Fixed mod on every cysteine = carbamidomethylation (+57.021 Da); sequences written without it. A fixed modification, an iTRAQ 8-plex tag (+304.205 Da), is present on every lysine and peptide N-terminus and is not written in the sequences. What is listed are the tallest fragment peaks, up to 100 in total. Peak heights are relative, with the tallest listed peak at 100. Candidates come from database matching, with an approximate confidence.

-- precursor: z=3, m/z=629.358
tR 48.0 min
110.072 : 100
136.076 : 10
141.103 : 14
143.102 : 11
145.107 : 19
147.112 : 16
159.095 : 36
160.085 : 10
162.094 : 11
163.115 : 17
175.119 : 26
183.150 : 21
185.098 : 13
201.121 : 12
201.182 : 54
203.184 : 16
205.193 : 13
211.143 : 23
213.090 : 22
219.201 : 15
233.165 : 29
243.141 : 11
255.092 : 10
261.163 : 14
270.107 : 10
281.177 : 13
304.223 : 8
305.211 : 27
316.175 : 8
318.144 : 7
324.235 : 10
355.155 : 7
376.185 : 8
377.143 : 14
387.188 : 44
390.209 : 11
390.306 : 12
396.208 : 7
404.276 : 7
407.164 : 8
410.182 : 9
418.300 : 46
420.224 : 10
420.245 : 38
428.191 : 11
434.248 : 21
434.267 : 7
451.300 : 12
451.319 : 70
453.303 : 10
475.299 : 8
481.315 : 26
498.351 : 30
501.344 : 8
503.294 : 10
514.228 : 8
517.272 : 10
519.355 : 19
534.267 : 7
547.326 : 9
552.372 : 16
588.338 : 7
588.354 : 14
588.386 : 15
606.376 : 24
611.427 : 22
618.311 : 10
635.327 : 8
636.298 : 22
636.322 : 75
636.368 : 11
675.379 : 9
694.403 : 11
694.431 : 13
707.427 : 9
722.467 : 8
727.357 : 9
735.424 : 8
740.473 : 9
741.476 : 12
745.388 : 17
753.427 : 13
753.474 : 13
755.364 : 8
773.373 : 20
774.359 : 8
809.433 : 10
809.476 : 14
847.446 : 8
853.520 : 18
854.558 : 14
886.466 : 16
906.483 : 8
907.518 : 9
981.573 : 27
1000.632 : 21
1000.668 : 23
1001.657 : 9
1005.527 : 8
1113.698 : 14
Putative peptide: DTDHLFLELPLLR [0.99]
PTMs: only the fixed ones; Chemical formula: C80[13C]7H140N21[15N]O24; Bonds covered: 9 of 12; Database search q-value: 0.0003; Precursor neutral mass: 1885.052 Da
Matched peaks: 110.07 [imm(H)] | 175.12 [y1+] | 387.19 [b4++] | 390.21 [internal-FLE] | 420.25 [b1+] | 481.32 [y4-NH3+] | 498.35 [y4+] | 503.29 [internal-LFLE] | 517.27 [b6++] | 611.43 [y5+] | 618.31 [b3-H2O+] | 636.32 [b3+] | 722.47 [y6-H2O+] | 740.47 [y6+] | 745.39 [a4+] | 755.36 [b4-H2O+] | 773.37 [b4+] | 886.47 [b5+] | 1000.63 [y8+] | 1113.70 [y9+]

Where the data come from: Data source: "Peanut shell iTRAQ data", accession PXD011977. Sample: Arachis hypogaea. The sample: run type: fraction series; material: shell; extract: high-pH reversed-phase peptide fraction; itraq channels: mixed treatment conditions. Digestion enzyme: trypsin. The mass spectrometer was TripleTOF 5600.